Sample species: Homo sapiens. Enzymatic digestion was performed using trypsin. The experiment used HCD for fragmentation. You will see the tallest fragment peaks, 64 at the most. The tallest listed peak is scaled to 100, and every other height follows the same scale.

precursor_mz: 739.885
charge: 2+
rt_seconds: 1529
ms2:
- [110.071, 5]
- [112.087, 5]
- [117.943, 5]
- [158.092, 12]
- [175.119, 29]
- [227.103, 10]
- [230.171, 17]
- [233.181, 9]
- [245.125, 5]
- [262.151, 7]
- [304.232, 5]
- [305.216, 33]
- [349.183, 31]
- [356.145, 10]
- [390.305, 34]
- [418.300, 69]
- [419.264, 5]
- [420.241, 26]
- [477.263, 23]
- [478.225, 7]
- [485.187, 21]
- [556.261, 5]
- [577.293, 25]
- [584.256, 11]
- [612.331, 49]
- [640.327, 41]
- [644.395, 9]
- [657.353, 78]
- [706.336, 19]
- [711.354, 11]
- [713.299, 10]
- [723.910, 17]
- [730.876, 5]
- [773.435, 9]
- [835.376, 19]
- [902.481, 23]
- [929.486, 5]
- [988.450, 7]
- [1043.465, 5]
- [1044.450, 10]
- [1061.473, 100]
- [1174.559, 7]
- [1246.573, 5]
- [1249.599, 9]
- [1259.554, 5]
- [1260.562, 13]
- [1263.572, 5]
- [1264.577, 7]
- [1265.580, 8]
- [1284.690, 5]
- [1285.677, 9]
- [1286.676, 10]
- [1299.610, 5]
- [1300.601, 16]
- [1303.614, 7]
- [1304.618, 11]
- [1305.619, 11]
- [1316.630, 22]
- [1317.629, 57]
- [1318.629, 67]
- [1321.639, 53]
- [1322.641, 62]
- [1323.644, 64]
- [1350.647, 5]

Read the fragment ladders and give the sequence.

The 2+ precursor at m/z 739.885 corresponds to a neutral mass of 1477.755 Da.

In the y series, reading runs from the C-terminus and begins at water plus a proton (19.018):
y1 175.119: +156.101 = R
y2 262.151: +87.032 = S
y3 349.183: +87.032 = S
y4 478.225: +129.042 = E
y5 577.293: +99.068 = V
y6 706.336: +129.043 = E
y7 835.376: +129.040 = E
y9 1061.473: +226.097 = a gap (could be E + P, in either order)
From: last y ion; to: whole peptide (MH+); difference: 417.29 = L/I with the terminal +304.21

b series, N-terminal residue first, counted from a proton (1.007):
b1 418.300: +417.293 = L/I with the terminal +304.21
b3 644.395: +226.095 = a gap (could be E + P, in either order)
b4 773.435: +129.040 = E
b5 902.481: +129.046 = E

These steps get as far as [TMTpro]-L[gap 226.095]EEVESSR, leaving the gaps open. L stands for leucine or isoleucine, which have the same mass.

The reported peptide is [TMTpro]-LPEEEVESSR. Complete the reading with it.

226.095 Da is PE, whose residues add up to 226.095.
The whole peptide comes to 1477.758 Da, against 1477.755 measured.

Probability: 99%
Fragment assignments: {"y9": 1061.473, "b1": 418.300, "a1": 390.305, "tag ion": 305.216, "y3": 349.183, "y1": 175.119, "y5": 577.293, "b5": 902.481, "internal PEEE": 485.187, "y7": 835.376, "y6": 706.336, "y1-17": 158.092, "internal PEEEV": 584.256, "y9-17": 1044.450, "internal PEE": 356.145, "internal PEEEVE": 713.299, "b4": 773.435, "b3": 644.395, "y2": 262.151, "y4": 478.225, "y2-17": 245.125, "y9-18": 1043.465, "Imm-R-17": 112.087, "precursor-18^2": 730.876}